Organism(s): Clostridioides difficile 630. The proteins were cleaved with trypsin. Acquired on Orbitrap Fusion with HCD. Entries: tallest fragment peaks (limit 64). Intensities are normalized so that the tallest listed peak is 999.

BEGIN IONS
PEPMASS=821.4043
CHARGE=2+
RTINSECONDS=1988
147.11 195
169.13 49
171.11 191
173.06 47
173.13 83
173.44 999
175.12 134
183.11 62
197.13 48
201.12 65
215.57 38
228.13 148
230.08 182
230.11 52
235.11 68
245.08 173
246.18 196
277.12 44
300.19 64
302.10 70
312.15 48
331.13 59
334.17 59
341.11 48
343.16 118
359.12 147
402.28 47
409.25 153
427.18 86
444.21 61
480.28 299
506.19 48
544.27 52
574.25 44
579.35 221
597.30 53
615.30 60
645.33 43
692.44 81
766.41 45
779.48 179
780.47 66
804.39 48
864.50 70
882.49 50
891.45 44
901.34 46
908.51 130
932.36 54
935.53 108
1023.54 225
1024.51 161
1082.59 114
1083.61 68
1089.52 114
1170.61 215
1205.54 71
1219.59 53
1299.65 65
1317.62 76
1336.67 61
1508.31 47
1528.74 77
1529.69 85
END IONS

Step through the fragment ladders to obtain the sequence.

From precursor m/z 821.4043 and charge 2+, the neutral mass comes to 1640.794 Da.

y series | from C-terminus | start H2O + H+ (19.018):
y1 147.11: +128.09 = K
y2 246.18: +99.07 = V
y3 409.25: +163.07 = Y
y4 480.28: +71.03 = A
y5 579.35: +99.07 = V
y6 692.44: +113.09 = L/I
y8 908.51: +216.07 = a gap that could be D + T, or E + S
y9 1023.54: +115.03 = D
y10 1170.61: +147.07 = F
y11 1299.65: +129.04 = E
y(n) 1528.74: +229.09 = a gap that could be Q + T
Taking the last y ion from MH+ leaves 113.06 = L/I

b ions in order from the N-terminus, measured from a proton (1.007):
b2 171.11: +170.10 = a gap that could be A + V, or G + L/I
b3 228.13: +57.02 = G
b4 343.16: +115.03 = D

Given the precursor mass, the b ion at 171.11 and the y ion at 1528.74 break bonds that are 57.04 apart: G

Result: LGGDEFD[gap 216.07]LVAYVK, incomplete where a mass is shown. L stands for leucine or isoleucine, which have the same mass.

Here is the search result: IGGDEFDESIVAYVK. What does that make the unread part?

The gap of 216.07 is ES, calculated 216.075.
Peptide mass: 1640.793 Da (calculated).

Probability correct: 99%
Peak identities:
147.11,y1 +K
246.18,y2 +V
409.25,y3 +Y
480.28,y4 +A
579.35,y5 +V
692.44,y6 +I
908.51,y8 +ES
1023.54,y9 +D
1170.61,y10 +F
1299.65,y11 +E
1528.74,y14 +GGD
171.11,b2 +IG
228.13,b3 +G
343.16,b4 +D
932.36,b9-H2O
230.08,internal GGD
300.19,internal SIV
302.10,internal GDE
334.17,internal VAY
359.12,internal GGDE